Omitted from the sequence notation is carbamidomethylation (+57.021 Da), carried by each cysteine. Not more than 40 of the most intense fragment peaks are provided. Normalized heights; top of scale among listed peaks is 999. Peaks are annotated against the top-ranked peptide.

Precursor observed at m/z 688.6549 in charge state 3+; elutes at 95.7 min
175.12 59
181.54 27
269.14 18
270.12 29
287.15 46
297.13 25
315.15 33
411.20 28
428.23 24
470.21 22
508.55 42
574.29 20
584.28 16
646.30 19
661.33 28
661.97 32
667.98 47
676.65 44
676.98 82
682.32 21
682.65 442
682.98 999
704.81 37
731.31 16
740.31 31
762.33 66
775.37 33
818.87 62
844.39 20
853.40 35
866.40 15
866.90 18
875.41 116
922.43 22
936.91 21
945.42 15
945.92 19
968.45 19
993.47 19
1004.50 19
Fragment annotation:
| m/z | ion |
|---|---|
| 175.12 | y1 +R |
| 574.29 | y5 |
| 661.33 | y6 +S |
| 775.37 | y7 +N |
| 922.43 | y8 +F |
| 993.47 | y9 +A |
| 762.33 | y13^2 |
| 818.87 | y14^2 +I |
| 875.41 | y15^2 +L |
| 968.45 | y16^2 +W |
| 315.15 | b2 +QW |
| 428.23 | b3 +L |
| 866.40 | y15-18^2 |
| 866.90 | y15-17^2 |
| 297.13 | b2-18 |
| 411.20 | b3-17 |
| 287.15 | a2 |
| 682.65 | precursor-18^3 |
| 682.98 | precursor-17^3 |
Sequences that fit:
* QWLIDTLYAFNSGNVER, carrying a calcium ion in place of two protons (+37.947 Da) at an undetermined site, 90%
From protein: 26S proteasome non-ATPase regulatory subunit 13 (PSMD13, Q9UNM6); Location: 231-247; Taxon: Homo sapiens

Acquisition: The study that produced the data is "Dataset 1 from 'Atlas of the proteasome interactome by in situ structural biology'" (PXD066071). Sample source (organism): Homo sapiens. Enzyme used for proteolysis: trypsin. Acquisition was done on Orbitrap Eclipse.